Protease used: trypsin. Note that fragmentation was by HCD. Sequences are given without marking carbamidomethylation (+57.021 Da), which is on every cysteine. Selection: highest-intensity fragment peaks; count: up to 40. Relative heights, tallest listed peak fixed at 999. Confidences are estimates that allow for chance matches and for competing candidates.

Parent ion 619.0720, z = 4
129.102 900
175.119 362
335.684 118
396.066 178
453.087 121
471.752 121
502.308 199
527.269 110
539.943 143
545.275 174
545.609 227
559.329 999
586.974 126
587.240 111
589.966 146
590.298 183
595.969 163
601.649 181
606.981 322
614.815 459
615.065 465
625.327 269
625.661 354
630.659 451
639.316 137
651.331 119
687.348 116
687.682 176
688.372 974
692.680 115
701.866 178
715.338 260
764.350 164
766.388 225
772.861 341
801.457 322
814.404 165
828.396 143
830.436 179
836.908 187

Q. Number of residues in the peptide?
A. A total of 21 residues.

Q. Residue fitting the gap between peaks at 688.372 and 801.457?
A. They sit 113.085 apart, and that matches leucine or isoleucine (L/I) (residue mass 113.084).

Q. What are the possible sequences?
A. [Carbamyl]-EREEKVKETQEDKLEGGAAKR
Reliability: very high, 99%
Competing matches: none close

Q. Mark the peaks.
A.
175.12  y1
335.68  y7-18^2
471.75  b7^2
502.31  y5
527.27  b8-18^2
559.33  y6
587.24  b4
595.97  b14^3
614.82  parent-17^4
615.07  parent-17^4 13C
688.37  y7
701.87  y13^2
715.34  b5
764.35  b12-17^2
766.39  y14^2
772.86  b12^2
801.46  y8
814.40  b6
828.40  b13-17^2
830.44  y15^2
836.91  b13^2

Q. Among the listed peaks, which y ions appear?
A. y1, y5, y6, y7, y8, y13, y14 and y15.

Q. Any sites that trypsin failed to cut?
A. 5, located after R2, K5, K7, K13 and K20.

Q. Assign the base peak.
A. m/z 559.329 corresponds to y6, i.e. the last 6 residues (GGAAKR), charge 1+.

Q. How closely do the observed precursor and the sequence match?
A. The error is +0.8 ppm relative to the theoretical m/z of 619.0715.